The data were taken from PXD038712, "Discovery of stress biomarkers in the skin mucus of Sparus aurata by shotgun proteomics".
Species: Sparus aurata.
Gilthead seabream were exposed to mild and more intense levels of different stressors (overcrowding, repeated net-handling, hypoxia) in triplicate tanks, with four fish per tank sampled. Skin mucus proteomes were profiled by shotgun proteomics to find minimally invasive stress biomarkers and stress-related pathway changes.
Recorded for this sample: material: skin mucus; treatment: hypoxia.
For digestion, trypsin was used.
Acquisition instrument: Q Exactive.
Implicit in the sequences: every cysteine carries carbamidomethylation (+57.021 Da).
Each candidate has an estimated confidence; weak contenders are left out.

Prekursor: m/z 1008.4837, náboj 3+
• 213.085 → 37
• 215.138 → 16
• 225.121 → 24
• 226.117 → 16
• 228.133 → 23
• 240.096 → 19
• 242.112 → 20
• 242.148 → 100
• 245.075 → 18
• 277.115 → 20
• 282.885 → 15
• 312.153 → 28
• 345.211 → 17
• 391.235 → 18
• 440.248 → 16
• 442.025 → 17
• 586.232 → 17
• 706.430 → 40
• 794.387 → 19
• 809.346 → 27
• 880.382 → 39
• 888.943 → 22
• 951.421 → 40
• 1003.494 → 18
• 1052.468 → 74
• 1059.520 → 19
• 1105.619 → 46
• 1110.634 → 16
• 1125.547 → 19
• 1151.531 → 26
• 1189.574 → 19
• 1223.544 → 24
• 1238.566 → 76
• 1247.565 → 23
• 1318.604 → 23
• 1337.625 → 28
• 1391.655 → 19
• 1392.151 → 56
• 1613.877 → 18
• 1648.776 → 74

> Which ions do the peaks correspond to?
391.235 y3+ | 809.346 y6+ | 880.382 y7+ | 951.421 y8+ | 1052.468 y9+ | 1151.531 y10+ | 1238.566 y11+ | 1337.625 y12+ | 1648.776 y15+ | 888.943 y16++ | 1059.520 y19++ | 1391.655 y24++ | 242.148 b2+ | 1247.565 b10+ | 225.121 b2-NH3+ | 213.085 int. PD | 228.133 int. NI | 277.115 int. FE | 312.153 int. PDV | 440.248 int. KPDV | 1392.151 y24++ M+1

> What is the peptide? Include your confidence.
LQFEEQMNNIKPDVVSVTAACEELMK
Probability: 90%

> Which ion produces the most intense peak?
For m/z 242.148, the assignment is b2+: the first 2 residues (LQ), charge 1+.

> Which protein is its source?
Diaphanous related formin 1 (DIAPH1, A0A671UCZ0), residues 842 to 867.